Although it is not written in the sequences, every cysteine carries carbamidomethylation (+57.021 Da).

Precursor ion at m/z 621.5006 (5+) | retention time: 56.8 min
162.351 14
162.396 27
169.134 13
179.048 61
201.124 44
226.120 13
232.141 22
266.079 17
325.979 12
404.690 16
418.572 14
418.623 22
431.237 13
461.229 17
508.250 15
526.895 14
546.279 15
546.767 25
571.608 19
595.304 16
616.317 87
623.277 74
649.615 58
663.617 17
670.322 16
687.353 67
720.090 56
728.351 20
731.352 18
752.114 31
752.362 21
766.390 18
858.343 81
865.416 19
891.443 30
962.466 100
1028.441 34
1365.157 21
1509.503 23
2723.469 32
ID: VEGDRHNIAVYHPQYGASFPNKDFEGR - strong
Modified residues: none | Molecular formula: C138H199N41O42 | Calculated monoisotopic mass: 3102.4696 Da | Mass error: -1.0 ppm | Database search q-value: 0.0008 | Neutral mass: 3102.467 Da
Matched peaks:
| m/z | ion |
|---|---|
| 232.141 | y2 |
| 508.250 | y4 |
| 623.277 | y5 |
| 865.416 | y7 |
| 962.466 | y8 |
| 571.608 | y15+++ |
| 728.351 | y19+++ |
| 404.690 | b7++ |
| 461.229 | b8++ |
| 546.279 | b10++ |
| 546.767 | y9-NH3++ |
| 201.124 | a2 |

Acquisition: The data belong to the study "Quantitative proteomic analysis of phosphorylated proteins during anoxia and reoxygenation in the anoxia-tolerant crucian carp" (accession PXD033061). Sample from Carassius carassius. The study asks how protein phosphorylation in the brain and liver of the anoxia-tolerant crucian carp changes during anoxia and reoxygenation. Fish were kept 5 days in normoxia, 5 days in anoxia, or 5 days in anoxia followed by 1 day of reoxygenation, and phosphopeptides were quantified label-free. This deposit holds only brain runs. The enzyme used for digestion was trypsin. Data were collected on Q Exactive.